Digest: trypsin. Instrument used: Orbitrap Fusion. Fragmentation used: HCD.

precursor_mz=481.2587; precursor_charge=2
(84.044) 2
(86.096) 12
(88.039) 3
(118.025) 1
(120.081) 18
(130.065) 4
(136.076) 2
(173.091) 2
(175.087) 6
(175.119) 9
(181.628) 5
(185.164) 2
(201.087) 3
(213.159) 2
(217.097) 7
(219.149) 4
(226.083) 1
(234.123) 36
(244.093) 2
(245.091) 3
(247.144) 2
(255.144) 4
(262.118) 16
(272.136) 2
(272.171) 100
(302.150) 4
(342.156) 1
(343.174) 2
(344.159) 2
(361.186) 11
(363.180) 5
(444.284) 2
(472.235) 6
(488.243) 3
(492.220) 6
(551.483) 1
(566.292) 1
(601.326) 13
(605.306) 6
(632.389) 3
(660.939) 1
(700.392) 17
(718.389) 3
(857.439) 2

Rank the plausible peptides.
NFVITDPR - 0.99

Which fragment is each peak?
175.119 = y1, 272.171 = y2, 488.243 = y4, 601.326 = y5, 700.392 = y6, 262.118 = b2, 361.186 = b3, 255.144 = y2-NH3, 245.091 = b2-NH3, 343.174 = b3-H2O, 344.159 = b3-NH3, 234.123 = a2, 185.164 = int(VI-CO), 213.159 = int(VI), 219.149 = int(FV-CO), 247.144 = int(FV), 86.096 = imm L/I, 88.039 = imm D, 120.081 = imm F

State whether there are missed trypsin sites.
None were missed.

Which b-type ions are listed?
b2 and b3.